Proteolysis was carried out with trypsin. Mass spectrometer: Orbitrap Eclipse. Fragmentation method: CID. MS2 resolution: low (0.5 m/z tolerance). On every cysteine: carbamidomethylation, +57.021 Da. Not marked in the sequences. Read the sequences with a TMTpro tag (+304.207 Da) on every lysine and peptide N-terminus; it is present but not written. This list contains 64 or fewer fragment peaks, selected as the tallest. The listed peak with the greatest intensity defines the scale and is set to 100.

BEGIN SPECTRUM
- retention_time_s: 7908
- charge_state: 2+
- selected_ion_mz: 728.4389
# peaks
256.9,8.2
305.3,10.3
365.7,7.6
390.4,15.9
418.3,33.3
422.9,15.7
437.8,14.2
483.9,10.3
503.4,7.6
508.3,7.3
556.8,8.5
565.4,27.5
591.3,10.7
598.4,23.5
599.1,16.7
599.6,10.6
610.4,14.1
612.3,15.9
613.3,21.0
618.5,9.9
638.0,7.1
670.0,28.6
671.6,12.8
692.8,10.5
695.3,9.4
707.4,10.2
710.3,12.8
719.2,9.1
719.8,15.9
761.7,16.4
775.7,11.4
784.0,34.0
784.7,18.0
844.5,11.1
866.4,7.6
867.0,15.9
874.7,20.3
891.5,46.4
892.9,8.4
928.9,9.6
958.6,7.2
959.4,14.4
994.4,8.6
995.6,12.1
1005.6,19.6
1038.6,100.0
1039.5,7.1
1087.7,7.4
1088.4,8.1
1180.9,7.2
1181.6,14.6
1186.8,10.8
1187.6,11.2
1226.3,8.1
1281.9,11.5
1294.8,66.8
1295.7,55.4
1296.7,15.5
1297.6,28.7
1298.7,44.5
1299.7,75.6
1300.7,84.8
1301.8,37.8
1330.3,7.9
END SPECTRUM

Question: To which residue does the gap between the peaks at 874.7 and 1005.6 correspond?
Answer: The separation is 130.9, consistent with methionine (M) at residue mass 131.0.

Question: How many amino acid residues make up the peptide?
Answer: Peptide length = 9 residues.

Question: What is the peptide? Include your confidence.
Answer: IFPVLMLYR
ID confidence: 99%
Not ruled out: -

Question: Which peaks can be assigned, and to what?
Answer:
m/z 695.3: y5
m/z 891.5: y7 +PV
m/z 1038.6: y8 +F
m/z 418.3: b1 +I
m/z 565.4: b2 +F
m/z 874.7: b5 +PVL
m/z 1005.6: b6 +M
m/z 1281.9: b8 +LY
m/z 390.4: a1
m/z 1039.5: y8 13C

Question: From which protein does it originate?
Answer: Lactamase, beta-like 1 (Lactbl1, S4R213), residues 146 to 154.

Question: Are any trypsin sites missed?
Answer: No, none.